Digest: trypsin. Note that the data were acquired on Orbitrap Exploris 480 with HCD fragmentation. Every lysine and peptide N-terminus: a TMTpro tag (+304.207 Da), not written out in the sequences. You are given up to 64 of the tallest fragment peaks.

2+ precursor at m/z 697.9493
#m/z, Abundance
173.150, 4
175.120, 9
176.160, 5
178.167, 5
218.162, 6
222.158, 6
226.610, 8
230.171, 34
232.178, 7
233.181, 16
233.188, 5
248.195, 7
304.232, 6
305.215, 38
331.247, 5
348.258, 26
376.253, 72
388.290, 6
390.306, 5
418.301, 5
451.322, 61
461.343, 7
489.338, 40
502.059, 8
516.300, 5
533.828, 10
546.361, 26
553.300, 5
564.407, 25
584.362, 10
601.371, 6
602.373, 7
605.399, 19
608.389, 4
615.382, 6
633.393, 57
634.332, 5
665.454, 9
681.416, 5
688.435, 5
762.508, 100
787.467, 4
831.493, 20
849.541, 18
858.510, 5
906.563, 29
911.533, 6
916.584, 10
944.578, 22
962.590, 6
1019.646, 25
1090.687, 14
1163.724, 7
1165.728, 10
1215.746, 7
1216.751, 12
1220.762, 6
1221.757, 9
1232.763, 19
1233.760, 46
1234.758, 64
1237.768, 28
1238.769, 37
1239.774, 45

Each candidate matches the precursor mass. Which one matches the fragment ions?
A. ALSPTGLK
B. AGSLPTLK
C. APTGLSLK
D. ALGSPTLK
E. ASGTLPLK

(D)
b and y ions that find a matching peak: 8 for A, 9 for B, 6 for C, 13 for D and 6 for E.

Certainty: almost certain, 99%
Marked peaks: 305.22 = whole tag; 348.26 = a1; 376.25 = b1; 451.32 = y1; 461.34 = a2; 489.34 = b2; 546.36 = b3; 564.41 = y2; 605.40 = a4; 615.38 = b4-H2O; 633.39 = b4; 665.45 = y3; 762.51 = y4; 831.49 = b6; 849.54 = y5; 906.56 = y6; 916.58 = a7; 944.58 = b7; 1019.65 = y7